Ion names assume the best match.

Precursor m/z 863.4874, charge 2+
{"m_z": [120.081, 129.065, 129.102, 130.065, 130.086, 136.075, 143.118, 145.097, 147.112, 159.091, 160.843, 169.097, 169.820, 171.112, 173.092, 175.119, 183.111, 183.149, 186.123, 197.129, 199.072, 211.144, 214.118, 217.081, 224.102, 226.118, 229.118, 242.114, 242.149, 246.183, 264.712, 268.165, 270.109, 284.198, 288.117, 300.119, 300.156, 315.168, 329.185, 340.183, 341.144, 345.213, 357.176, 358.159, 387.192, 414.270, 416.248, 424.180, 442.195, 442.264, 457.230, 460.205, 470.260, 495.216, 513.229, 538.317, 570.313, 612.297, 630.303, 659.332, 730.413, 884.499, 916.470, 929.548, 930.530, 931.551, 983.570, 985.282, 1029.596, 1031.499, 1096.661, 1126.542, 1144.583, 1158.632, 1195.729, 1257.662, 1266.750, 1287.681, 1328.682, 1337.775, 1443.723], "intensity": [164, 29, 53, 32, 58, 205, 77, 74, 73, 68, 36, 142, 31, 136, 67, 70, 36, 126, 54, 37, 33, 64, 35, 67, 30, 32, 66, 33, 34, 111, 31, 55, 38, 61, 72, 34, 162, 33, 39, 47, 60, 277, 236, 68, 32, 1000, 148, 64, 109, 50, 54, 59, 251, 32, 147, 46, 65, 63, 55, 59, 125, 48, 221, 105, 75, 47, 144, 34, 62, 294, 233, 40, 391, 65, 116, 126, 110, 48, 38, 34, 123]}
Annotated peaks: 147.112 -> y1 | 246.183 -> y2 | 414.270 -> y4 | 884.499 -> y8 | 983.570 -> y9 | 1096.661 -> y10 | 1195.729 -> y11 | 1266.750 -> y12 | 173.092 -> b2 | 460.205 -> b5 | 630.303 -> b7 | 129.102 -> y1-H2O | 130.086 -> y1-NH3 | 242.114 -> b3-H2O | 442.195 -> b5-H2O | 513.229 -> b6-H2O | 612.297 -> b7-H2O | 145.097 -> a2 | 242.149 -> internal-AAV | 268.165 -> internal-PAV | 270.109 -> internal-ASE-H2O | 284.198 -> internal-AVL | 288.117 -> internal-ASE | 358.159 -> internal-DEL | 457.230 -> internal-LVDE
Possible identities:
1) TASEAAVLVDELIPAVK: high
Modifications: none; Calculated mass: 1724.9560 Da; Precursor mass error: +2.4 ppm; Cleavages seen: 9 of 16; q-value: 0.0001; Observed mass: 1724.960 Da; Order not shown by the fragments: T1-A2, S3-A5, D10-I13, P14-A15

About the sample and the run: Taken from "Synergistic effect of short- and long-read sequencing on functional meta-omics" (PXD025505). The sample: organism: human gut metagenome; material: feces; clinical group: healthy; extract: protein fraction from sequential DNA/RNA/protein extraction, in-gel tryptic digest. The peptides come from proteins digested with trypsin. MS instrument: Q Exactive HF.